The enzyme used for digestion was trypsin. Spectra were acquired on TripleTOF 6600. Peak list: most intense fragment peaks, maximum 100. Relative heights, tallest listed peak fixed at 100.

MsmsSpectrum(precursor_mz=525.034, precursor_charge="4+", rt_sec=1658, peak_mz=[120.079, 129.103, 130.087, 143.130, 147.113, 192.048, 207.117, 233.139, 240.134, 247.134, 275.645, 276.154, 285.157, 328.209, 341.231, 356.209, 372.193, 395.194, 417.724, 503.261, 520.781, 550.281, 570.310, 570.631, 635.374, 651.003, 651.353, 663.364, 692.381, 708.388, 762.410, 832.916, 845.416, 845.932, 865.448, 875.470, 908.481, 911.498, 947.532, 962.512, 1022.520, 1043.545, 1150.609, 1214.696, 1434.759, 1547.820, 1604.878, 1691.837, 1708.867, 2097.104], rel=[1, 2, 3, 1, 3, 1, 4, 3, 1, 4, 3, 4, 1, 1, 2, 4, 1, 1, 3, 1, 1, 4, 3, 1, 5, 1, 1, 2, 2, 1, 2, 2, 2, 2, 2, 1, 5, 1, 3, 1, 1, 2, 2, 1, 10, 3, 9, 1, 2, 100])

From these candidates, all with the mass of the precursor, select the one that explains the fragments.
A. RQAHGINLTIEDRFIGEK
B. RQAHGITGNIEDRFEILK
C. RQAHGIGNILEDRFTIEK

Selected: C, RQAHGIGNILEDRFTIEK.

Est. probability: 0.99
Matched peaks: 147.11: y1 | 276.15: y2 | 908.48: y7 | 1150.61: y9 | 1434.76: y12 | 1547.82: y13 | 1604.88: y14 | 356.21: b3 | 247.13: b4++ | 550.28: b5 | 275.65: b5++ | 663.36: b6 | 417.72: b8++ | 947.53: b9 | 1708.87: b15 | 570.31: b15+++ | 911.50: b16++ | 651.00: b17+++ | 129.10: y1-H2O | 130.09: y1-NH3 | 962.51: y17-NH3++ | 1691.84: b15-NH3 | 845.93: b15-H2O++ | 328.21: a3 | 635.37: a6 | 520.78: prec-NH3++++ | 2097.10: prec | 285.16: int. IGN | 120.08: immonium F